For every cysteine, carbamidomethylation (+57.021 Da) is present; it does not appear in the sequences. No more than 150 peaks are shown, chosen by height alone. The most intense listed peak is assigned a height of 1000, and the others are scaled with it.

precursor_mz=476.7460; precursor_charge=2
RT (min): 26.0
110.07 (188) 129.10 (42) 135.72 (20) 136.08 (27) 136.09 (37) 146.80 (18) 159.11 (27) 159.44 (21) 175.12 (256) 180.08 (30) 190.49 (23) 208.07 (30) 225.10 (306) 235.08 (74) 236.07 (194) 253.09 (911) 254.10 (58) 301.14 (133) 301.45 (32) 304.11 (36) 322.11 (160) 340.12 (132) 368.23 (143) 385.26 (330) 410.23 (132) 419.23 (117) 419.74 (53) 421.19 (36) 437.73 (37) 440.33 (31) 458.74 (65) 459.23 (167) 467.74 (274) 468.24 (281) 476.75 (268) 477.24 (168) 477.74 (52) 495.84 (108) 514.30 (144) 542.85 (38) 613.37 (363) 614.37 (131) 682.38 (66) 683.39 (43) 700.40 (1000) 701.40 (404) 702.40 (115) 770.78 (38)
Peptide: DHSVEPLR
Reliability: secure
Modifications: none | Monoisotopic mass: 951.4774 Da | Error: +0.1 ppm | Stretches of unproven order: P6-L7
Peak identities:
700.40  y(6)+
253.09  b(2)+
701.40  y(6)+ isotope
613.37  y(5)+
385.26  y(3)+
225.10  a(2)+
468.24  prec-H2O++ isotope
467.74  prec-H2O++
476.75  prec++
175.12  y(1)+
110.07  Imm-H
477.24  prec++ isotope
322.11  b(3)-H2O+
514.30  y(4)+
368.23  y(3)-NH3+
340.12  b(3)+
410.23  y(7)-H2O++
614.37  y(5)+ isotope
419.23  y(7)++
702.40  y(6)+ 2nd isotope
235.08  b(2)-H2O+
682.38  y(6)-H2O+
254.10  b(2)+ isotope
419.74  y(7)++ isotope
477.74  prec++ 2nd isotope
683.39  y(6)-H2O+ isotope
421.19  b(4)-H2O+

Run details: The origin of the sample is Homo sapiens. enzyme=trypsin. The technique used to fragment the peptides was HCD.